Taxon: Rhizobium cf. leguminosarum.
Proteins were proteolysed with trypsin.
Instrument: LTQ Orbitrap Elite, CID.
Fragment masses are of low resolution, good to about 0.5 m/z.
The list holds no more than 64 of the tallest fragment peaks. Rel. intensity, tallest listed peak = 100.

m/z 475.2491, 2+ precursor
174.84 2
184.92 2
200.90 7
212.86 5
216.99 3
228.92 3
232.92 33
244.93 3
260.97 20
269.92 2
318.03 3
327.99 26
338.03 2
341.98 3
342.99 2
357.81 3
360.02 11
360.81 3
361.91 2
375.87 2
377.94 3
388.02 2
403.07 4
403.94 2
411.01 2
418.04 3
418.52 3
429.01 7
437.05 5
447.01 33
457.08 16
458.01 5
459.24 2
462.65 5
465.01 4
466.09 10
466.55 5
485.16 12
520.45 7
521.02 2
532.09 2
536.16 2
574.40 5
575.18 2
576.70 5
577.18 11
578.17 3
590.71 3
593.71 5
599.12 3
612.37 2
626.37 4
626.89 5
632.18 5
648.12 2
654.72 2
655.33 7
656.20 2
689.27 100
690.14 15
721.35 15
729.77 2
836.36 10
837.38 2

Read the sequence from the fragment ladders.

With a charge of 2+, the precursor at m/z 475.2491 amounts to 948.484 Da as a neutral molecule.

Here is the y series, read from the C-terminus and starting from water plus a proton (19.018):
y2 338.03: +319.01 = a gap consistent with R + Y
y3 485.16: +147.13 = F
y4 632.18: +147.02 = F
y5 689.27: +57.09 = G
y6 836.36: +147.09 = F
Beyond the last y ion, up to the whole peptide (MH+): 113.13 = L/I

b-ion series, N-terminus onward, starting at 1.007 (a proton):
b2 260.97: +259.96 = a gap consistent with E + M, or F + L/I, or L/I + M(+15.99), or P + Y
b3 318.03: +57.06 = G

That gives LFGFF[319.01 Da]; these steps do not settle the rest. Leu and Ile weigh the same, so both are written L.

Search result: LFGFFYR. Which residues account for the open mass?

- YR: calculated 319.164, observed 319.01
Whole peptide: calculated 948.486 Da, measured 948.484.

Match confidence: 99%
Fragment annotation: 338.03 -> y2; 485.16 -> y3; 632.18 -> y4; 689.27 -> y5; 836.36 -> y6; 260.97 -> b2; 318.03 -> b3; 232.92 -> a2; 466.09 -> precursor-H2O++; 690.14 -> y5 iso1; 837.38 -> y6 iso1